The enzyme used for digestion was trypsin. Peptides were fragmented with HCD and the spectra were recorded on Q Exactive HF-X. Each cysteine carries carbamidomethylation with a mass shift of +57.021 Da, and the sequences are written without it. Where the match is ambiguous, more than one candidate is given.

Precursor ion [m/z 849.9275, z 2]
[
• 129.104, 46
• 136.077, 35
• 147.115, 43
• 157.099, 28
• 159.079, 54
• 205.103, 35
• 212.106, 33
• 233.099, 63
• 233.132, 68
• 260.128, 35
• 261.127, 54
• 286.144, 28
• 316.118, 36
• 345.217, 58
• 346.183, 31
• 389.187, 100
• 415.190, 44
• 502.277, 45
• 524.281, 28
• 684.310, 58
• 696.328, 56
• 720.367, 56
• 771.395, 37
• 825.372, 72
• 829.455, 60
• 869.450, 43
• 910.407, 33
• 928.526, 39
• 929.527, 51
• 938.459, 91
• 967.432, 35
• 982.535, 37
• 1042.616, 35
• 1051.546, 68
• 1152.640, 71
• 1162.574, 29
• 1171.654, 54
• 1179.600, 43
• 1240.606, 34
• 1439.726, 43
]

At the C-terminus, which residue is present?
Lysine, i.e. K.

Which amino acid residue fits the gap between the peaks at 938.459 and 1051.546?
Measured gap 113.087 versus residue mass 113.084: a match to leucine or isoleucine (L/I).

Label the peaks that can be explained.
129.104 y1-H2O+ | 136.077 Imm-Y | 147.115 y1+ | 159.079 b2+ | 260.128 b3+ | 389.187 int. PYQ | 524.281 y4+ | 696.328 y6+ | 720.367 y12++ | 825.372 y7+ | 938.459 y8+ | 1051.546 y9+ | 1162.574 y10-NH3+ | 1179.600 y10+ | 1439.726 y12+

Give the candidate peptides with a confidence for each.
#1 SATPYQLIEGDFTEK 99%
Probably co-isolated: VGEEIEIVGINEAPTK (2+), giving 157.099 b2+ | 286.144 b3+ | 345.217 y3+ | 415.190 b4+ | 829.455 y8+ | 928.526 y9+